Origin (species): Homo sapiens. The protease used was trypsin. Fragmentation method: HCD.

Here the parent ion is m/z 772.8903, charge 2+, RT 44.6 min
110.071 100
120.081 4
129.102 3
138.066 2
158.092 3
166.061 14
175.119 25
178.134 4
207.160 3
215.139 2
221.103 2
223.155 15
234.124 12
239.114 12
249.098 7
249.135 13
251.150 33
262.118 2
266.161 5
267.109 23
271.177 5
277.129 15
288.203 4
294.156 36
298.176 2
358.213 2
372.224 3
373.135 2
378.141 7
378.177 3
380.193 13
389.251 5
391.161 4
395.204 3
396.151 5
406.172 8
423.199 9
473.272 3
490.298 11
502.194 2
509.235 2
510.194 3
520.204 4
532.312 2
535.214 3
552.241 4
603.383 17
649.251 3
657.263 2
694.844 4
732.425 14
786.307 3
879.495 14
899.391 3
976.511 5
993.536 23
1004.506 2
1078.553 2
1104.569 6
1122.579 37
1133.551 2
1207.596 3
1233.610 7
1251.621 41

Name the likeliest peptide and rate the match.
[+43.0058]-LHEENFEITTLR, probability 99%

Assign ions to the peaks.
175.119 is y(1); 288.203 is y(2); 389.251 is y(3); 490.298 is y(4); 603.383 is y(5); 732.425 is y(6); 879.495 is y(7); 993.536 is y(8); 1122.579 is y(9); 1251.621 is y(10); 694.844 is y(11) 2+; 294.156 is b(2); 423.199 is b(3); 552.241 is b(4); 158.092 is y(1)-NH3; 271.177 is y(2)-NH3; 372.224 is y(3)-NH3; 473.272 is y(4)-NH3; 976.511 is y(8)-NH3; 1104.569 is y(9)-H2O; 1233.610 is y(10)-H2O; 129.102 is a(1); 266.161 is a(2); 395.204 is a(3); 215.139 is internal-IT; 234.124 is internal-NF-CO; 239.114 is internal-HE-CO; 249.098 is internal-HE-H2O; 262.118 is internal-NF; 267.109 is internal-HE; 373.135 is internal-EEN; 378.141 is internal-HEE-H2O; 391.161 is internal-ENF; 396.151 is internal-HEE; 510.194 is internal-HEEN; 520.204 is internal-EENF; 110.071 is imm(H); 120.081 is imm(F)

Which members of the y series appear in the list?
y1, y2, y3, y4, y5, y6, y7, y8, y9, y10 and y11.

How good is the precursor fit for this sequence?
Calculation gives m/z 772.8888, hence an error of +1.9 ppm.

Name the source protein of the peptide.
CCA tRNA nucleotidyltransferase 1, mitochondrial (TRNT1, Q96Q11), residues 115 to 126.

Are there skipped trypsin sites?
No missed cleavages.